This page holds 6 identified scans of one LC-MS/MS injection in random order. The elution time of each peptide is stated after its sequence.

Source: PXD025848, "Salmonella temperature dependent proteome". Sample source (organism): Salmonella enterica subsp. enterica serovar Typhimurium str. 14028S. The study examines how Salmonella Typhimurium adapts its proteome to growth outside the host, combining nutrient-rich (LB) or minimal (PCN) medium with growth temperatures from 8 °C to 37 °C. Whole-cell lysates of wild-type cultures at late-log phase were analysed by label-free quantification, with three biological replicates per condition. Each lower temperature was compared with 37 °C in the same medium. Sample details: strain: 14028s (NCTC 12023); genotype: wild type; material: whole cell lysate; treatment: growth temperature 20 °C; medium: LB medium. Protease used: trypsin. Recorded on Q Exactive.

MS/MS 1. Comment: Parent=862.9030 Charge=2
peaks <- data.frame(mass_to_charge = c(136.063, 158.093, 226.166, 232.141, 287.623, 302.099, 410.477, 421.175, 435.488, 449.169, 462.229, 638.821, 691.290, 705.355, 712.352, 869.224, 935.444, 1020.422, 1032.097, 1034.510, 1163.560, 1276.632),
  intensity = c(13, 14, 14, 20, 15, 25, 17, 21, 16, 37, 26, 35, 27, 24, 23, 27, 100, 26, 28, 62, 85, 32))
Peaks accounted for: 158.093 [y1-NH3]; 232.141 [y2]; 302.099 [b3]; 421.175 [a4]; 449.169 [b4]; 462.229 [y4]; 638.821 [y11++]; 691.290 [b6]; 705.355 [y6]; 712.352 [y12++]; 935.444 [y8]; 1034.510 [y9]; 1163.560 [y10]; 1276.632 [y11]
Peptide: N[Deamidated]GEFIEVTEKDTEGR
How sure: very strong
RT: 81.6 min

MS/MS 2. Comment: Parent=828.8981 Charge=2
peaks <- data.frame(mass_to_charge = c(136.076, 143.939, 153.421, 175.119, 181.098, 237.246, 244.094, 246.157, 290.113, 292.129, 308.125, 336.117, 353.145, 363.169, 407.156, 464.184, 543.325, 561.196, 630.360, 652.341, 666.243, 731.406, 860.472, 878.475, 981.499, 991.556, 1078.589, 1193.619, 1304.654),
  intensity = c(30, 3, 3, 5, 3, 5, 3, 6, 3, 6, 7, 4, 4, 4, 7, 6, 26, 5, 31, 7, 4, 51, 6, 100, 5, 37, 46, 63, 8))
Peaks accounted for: 136.076 [Imm-Y]; 175.119 [y1]; 244.094 [internal-QD]; 246.157 [y2]; 292.129 [internal-YQ]; 308.125 [a3]; 336.117 [b3]; 407.156 [internal-YQD]; 464.184 [b4]; 543.325 [y5]; 561.196 [b5-H2O]; 630.360 [y6]; 652.341 [y12-H2O++]; 666.243 [b6]; 731.406 [y7]; 860.472 [y8-H2O]; 878.475 [y8]; 991.556 [y9]; 1078.589 [y10]; 1193.619 [y11]; 1304.654 [y12-NH3]
Peptide: N[Deamidated]GYQDSLFTSPTVAR
How sure: very strong
RT: 101.6 min

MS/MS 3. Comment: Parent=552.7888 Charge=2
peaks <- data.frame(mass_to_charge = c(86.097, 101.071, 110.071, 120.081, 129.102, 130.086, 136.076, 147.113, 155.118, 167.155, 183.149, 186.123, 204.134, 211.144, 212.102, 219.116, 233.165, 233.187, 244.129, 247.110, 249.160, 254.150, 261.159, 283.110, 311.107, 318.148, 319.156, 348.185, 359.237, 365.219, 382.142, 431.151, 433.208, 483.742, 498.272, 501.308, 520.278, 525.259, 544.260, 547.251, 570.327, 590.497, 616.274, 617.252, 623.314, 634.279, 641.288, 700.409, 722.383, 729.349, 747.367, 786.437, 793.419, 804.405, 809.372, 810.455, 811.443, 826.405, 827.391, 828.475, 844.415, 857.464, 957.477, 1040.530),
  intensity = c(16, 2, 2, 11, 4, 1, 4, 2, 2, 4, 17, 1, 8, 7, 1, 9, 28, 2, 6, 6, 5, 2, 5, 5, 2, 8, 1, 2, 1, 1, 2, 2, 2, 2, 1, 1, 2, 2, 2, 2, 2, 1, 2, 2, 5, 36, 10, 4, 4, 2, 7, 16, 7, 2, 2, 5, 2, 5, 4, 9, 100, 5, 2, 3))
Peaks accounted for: 86.097 [Imm-L/I]; 120.081 [Imm-F]; 129.102 [y1-H2O]; 130.086 [y1-NH3]; 147.113 [y1]; 183.149 [internal-IP-CO]; 186.123 [y2-H2O]; 204.134 [y2]; 211.144 [internal-IP]; 233.165 [a2]; 261.159 [b2]; 319.156 [y3]; 431.151 [internal-SNNN[Deamidated]]; 433.208 [y4]; 547.251 [y5]; 616.274 [y6-H2O]; 617.252 [y6-NH3]; 634.279 [y6]; 641.288 [internal-PISNNN[Deamidated]]; 729.349 [y7-H2O]; 747.367 [y7]; 826.405 [y8-H2O]; 827.391 [y8-NH3]; 844.415 [y8]
Peptide: FIPISNNN[Deamidated]GK
How sure: strong
RT: 60.7 min

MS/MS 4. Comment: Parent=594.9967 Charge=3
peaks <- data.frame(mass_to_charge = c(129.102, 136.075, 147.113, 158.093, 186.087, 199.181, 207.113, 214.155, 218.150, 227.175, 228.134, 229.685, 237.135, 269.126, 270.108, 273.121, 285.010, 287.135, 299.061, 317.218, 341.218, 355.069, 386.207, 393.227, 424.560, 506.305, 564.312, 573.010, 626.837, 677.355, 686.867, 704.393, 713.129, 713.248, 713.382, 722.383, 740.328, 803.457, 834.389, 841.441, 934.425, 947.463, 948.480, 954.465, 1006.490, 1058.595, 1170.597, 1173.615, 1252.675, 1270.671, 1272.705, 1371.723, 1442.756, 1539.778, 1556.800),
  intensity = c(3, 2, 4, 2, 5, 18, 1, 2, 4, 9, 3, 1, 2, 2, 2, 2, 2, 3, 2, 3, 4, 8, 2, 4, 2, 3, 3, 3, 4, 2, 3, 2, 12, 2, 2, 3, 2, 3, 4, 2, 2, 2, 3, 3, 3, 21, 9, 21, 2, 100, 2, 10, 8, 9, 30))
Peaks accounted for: 129.102 [y1-H2O]; 147.113 [y1]; 158.093 [internal-NA-CO]; 186.087 [internal-NA]; 199.181 [a2]; 218.150 [y2]; 227.175 [b2]; 228.134 [internal-LN]; 269.126 [internal-NAT-H2O]; 270.108 [internal-PN[Deamidated]G]; 287.135 [internal-NAT]; 317.218 [y3]; 341.218 [b3]; 386.207 [y7-H2O++]; 626.837 [y12-H2O++]; 677.355 [y13-H2O++]; 1058.595 [y10]; 1173.615 [y11]; 1270.671 [y12]; 1371.723 [y13]; 1442.756 [y14]; 1539.778 [y15-NH3]; 1556.800 [y15]
Peptide: LLNATPN[Deamidated]GVIRNSDVAK
How sure: very strong
RT: 71.9 min

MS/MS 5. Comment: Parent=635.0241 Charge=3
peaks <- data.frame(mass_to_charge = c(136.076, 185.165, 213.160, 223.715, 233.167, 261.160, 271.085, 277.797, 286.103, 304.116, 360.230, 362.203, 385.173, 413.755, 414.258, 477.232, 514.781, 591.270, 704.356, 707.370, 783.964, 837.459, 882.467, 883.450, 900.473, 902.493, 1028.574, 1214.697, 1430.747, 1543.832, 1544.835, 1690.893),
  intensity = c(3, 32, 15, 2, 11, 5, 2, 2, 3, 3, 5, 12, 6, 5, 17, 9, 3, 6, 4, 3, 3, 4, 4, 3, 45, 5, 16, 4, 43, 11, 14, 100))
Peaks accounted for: 185.165 [a2]; 213.160 [b2]; 233.167 [internal-FI-CO]; 261.160 [internal-FI]; 286.103 [internal-TDS-H2O]; 304.116 [internal-TDS]; 360.230 [b3]; 362.203 [y4]; 477.232 [y5]; 514.781 [y10++]; 591.270 [y6]; 704.356 [y7]; 707.370 [y14-NH3++]; 882.467 [y9-H2O]; 883.450 [y9-NH3]; 900.473 [y9]; 1028.574 [y10]; 1214.697 [y12]; 1430.747 [y14]; 1543.832 [y15]; 1544.835 [y15 iso1]; 1690.893 [y16]
Peptide: LVFITDSVKPVINN[Deamidated]GGTK
How sure: very strong
RT: 93.4 min

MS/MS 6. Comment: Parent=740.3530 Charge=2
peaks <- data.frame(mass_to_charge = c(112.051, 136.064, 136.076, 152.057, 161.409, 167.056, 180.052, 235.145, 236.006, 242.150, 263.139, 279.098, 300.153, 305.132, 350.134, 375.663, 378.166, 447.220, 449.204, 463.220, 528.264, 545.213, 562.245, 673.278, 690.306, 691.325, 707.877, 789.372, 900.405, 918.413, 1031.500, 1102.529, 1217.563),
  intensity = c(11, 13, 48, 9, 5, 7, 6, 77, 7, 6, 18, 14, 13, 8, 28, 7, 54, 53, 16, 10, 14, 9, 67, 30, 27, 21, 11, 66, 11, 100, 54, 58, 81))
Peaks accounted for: 136.076 [Imm-Y]; 235.145 [a2]; 263.139 [b2]; 279.098 [internal-YD]; 300.153 [internal-DAL]; 350.134 [internal-YDA]; 378.166 [b3]; 447.220 [y4]; 449.204 [b4]; 463.220 [internal-YDAL]; 562.245 [y5]; 673.278 [y6-NH3]; 690.306 [y6]; 691.325 [b6]; 789.372 [y7]; 900.405 [y8-H2O]; 918.413 [y8]; 1031.500 [y9]; 1102.529 [y10]; 1217.563 [y11]
Peptide: VYDALEVQN[Deamidated]GNEK
How sure: very strong
RT: 70.0 min